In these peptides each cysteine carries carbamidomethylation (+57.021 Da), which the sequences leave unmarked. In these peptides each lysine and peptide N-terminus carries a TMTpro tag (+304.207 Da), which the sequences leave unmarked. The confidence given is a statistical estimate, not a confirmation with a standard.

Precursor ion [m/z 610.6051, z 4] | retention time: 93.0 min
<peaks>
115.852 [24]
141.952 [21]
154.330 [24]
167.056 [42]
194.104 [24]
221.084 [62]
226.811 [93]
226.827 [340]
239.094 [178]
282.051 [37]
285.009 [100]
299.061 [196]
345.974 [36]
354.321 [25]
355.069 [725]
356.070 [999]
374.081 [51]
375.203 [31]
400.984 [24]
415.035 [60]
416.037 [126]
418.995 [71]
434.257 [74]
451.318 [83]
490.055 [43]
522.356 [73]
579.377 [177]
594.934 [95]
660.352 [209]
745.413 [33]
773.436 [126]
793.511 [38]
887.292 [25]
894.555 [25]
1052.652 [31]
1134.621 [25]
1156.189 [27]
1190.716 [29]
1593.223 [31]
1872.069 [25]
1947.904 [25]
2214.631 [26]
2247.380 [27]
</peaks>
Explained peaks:
y1: 451.318
y2: 522.356
y3: 579.377
y5: 793.511
b1: 434.257
b3: 660.352
b4: 773.436
Call: EPEIVDTANFLITLGAK (prob. 90%)
PTMs: only the fixed ones | Theoretical neutral mass: 2438.3918 Da | Precursor mass error: -0.2 ppm | Bonds covered: 7 of 16 | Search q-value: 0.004

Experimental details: Proteolysis was carried out with trypsin. The mass spectrometer used for acquisition was Orbitrap Fusion Lumos.